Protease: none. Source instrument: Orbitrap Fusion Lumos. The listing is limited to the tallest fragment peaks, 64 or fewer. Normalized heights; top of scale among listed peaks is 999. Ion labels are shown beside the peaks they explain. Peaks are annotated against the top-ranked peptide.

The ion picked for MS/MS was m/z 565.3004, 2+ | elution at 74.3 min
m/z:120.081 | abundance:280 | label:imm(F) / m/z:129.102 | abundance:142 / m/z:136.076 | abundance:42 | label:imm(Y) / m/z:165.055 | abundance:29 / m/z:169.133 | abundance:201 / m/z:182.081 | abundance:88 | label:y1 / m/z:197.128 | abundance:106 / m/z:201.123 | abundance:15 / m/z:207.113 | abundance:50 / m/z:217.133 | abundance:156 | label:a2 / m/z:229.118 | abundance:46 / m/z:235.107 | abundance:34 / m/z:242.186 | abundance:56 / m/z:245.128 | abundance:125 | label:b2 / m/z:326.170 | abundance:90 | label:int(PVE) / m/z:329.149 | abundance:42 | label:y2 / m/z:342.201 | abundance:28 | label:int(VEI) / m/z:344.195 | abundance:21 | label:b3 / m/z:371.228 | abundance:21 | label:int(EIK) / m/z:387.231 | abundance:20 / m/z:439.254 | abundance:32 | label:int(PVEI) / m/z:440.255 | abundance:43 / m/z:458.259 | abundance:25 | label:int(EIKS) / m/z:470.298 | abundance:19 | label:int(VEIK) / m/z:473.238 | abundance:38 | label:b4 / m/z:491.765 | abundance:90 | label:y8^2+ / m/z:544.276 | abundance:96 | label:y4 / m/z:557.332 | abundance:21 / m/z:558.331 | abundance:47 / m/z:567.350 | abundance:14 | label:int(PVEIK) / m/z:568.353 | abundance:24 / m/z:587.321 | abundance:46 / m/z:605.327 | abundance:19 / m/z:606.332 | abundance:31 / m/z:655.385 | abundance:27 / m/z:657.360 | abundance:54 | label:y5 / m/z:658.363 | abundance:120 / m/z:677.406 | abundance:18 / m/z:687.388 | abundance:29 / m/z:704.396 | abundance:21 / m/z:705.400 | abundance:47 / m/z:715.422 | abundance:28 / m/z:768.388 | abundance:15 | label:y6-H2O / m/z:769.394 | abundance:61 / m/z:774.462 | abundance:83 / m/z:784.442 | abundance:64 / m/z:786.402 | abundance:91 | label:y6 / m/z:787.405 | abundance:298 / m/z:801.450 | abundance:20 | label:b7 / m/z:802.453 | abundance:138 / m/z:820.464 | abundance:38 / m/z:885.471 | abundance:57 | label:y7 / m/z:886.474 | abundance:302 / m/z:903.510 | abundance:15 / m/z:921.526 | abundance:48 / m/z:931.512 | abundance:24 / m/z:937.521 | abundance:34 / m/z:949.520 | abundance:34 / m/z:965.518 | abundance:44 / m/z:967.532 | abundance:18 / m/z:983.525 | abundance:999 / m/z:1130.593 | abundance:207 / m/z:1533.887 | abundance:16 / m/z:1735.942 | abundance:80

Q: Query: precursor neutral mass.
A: Result 1128.586 Da; calc: (m/z − 1.00728) × 2.

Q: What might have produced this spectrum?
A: FPVEIKSFY (very high, 99%)

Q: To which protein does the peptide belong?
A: Asparagine--tRNA ligase, cytoplasmic (NARS1, O43776, Homo sapiens), residues 440 to 448.